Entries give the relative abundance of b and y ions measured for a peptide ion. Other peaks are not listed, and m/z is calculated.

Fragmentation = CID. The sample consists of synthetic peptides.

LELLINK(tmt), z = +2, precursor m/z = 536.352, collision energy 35
[243.134] 140 [b2]
[356.218] 280 [b3]
[358.747] 30 [y4++]
[376.276] 260 [y1]
[415.289] 270 [y5++]
[469.302] 420 [b4]
[479.810] 60 [y6++]
[490.319] 999 [y2]
[582.386] 430 [b5]
[603.403] 669 [y3]
[696.429] 100 [b6]
[716.487] 200 [y4]
[829.571] 90 [y5]

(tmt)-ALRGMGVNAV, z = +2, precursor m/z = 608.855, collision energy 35
[189.123] 24 [y2]
[301.207] 82 [b1]
[303.166] 24 [y3]
[379.731] 24 [b5++]
[408.242] 71 [b6++]
[414.291] 71 [b2]
[457.776] 129 [b7++]
[459.256] 12 [y5]
[514.797] 999 [b8++]
[550.316] 835 [b9++]
[570.393] 129 [b3]
[590.297] 47 [y6]
[627.414] 12 [b4]
[647.318] 24 [y7]
[758.454] 71 [b5]
[803.419] 59 [y8]
[815.476] 47 [b6]
[914.544] 141 [b7]
[916.503] 94 [y9]
[1028.587] 82 [b8]
[1099.624] 24 [b9]

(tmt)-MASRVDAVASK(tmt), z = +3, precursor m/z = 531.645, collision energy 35
[338.194] 70 [b4++]
[361.211] 20 [b1]
[376.276] 140 [y1]
[387.728] 40 [b5++]
[432.248] 50 [b2]
[445.242] 999 [b6++]
[459.777] 20 [y7++]
[463.308] 180 [y2]
[480.760] 160 [b7++]
[519.280] 70 [b3]
[534.345] 20 [y3]
[565.813] 70 [b9++]
[581.343] 20 [y9++]
[609.329] 40 [b10++]
[616.862] 60 [y10++]
[633.413] 120 [y4]
[675.381] 10 [b4]
[704.450] 549 [y5]
[819.477] 20 [y6]
[889.476] 20 [b6]
[918.546] 20 [y7]
[1059.582] 10 [b8]

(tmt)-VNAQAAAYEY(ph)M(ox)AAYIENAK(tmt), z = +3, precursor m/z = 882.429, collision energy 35
[329.239] 11 [b1]
[345.703] 11 [y4++]
[376.276] 341 [y1]
[402.245] 23 [y5++]
[443.282] 23 [b2]
[447.313] 114 [y2]
[483.777] 45 [y6++]
[514.319] 57 [b3]
[519.295] 23 [y7++]
[554.814] 34 [y8++]
[561.356] 204 [y3]
[628.331] 45 [y9++]
[642.377] 68 [b4]
[690.398] 477 [y4]
[713.414] 125 [b5]
[749.846] 159 [y10++]
[784.451] 170 [b6]
[803.482] 431 [y5]
[814.367] 102 [y11++]
[855.489] 999 [b7]
[895.899] 68 [y12++]
[931.418] 68 [y13++]
[966.546] 261 [y6]
[1002.455] 68 [y15++]
[1018.552] 204 [b8]
[1037.583] 114 [y7]
[1066.484] 23 [y16++]
[1102.003] 34 [y17++]
[1108.620] 79 [y8]
[1147.594] 125 [b9]
[1159.024] 23 [y18++]
[1255.655] 11 [y9]
[1390.624] 68 [b10]
[1537.660] 11 [b11]
[1608.697] 57 [b12]
[1679.734] 34 [b13]

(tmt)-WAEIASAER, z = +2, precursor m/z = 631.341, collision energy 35
[231.619] 80 [y4++]
[304.162] 30 [y2]
[375.199] 70 [y3]
[388.201] 160 [y7++]
[416.250] 390 [b1]
[423.719] 20 [y8++]
[462.231] 130 [y4]
[487.287] 280 [b2]
[533.268] 220 [y5]
[616.329] 999 [b3]
[646.352] 539 [y6]
[729.413] 400 [b4]
[775.394] 250 [y7]
[800.450] 430 [b5]
[846.432] 729 [y8]
[887.482] 310 [b6]
[958.520] 140 [b7]
[1087.562] 579 [b8]

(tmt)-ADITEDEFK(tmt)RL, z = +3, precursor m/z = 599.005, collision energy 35
[301.207] 20 [b1]
[396.768] 180 [y4++]
[416.234] 170 [b2]
[461.290] 999 [y5++]
[518.803] 140 [y6++]
[529.318] 70 [b3]
[583.324] 20 [y7++]
[630.366] 50 [b4]
[633.848] 40 [y8++]
[690.390] 300 [y9++]
[747.904] 40 [y10++]
[754.406] 90 [b9++]
[759.409] 120 [b5]
[792.529] 10 [y4]
[874.436] 400 [b6]
[1003.478] 60 [b7]

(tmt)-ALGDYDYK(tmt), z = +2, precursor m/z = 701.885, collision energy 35
[301.207] 150 [b1]
[376.276] 90 [y1]
[414.291] 100 [b2]
[471.313] 40 [b3]
[539.339] 999 [y2]
[586.340] 579 [b4]
[654.366] 60 [y3]
[749.403] 40 [b5]
[817.429] 480 [y4]
[864.430] 859 [b6]
[932.456] 40 [y5]
[989.478] 180 [y6]
[1027.493] 50 [b7]
[1102.562] 120 [y7]